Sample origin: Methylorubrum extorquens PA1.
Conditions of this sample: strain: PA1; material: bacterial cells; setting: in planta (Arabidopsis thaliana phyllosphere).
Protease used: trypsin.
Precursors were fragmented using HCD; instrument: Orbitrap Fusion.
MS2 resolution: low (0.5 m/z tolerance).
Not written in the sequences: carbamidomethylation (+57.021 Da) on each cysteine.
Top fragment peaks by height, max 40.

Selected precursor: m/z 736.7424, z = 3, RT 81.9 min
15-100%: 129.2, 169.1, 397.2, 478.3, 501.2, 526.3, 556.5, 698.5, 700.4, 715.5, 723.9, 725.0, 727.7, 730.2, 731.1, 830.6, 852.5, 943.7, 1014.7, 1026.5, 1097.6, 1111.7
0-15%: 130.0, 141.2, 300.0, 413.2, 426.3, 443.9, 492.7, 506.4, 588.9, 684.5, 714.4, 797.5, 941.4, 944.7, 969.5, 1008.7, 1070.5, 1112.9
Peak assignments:
- y7, 715.5
- y8 +D, 830.6
- y9 +L, 943.7
- y10 +A, 1014.7
- y11 +P, 1111.7
- y11++, 556.5
- y15++, 727.7
- b9++, 478.3
- b10 +A, 1026.5
- b11 +A, 1097.6
- y1-H2O, 129.2
- y7-NH3, 698.5
- b12-H2O++, 588.9
- y9 13C, 944.7
- y11 13C, 1112.9
Possible sequences:
* LKPEGETAEAAPALDTLVAALK - secure
Mods: none
Formula: C98H166N24O33
Intensity explained: 50%
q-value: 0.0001
Neutral mass: 2207.205 Da
Order not fixed by the main ion series: L1-T7, A8-E9, T16-K22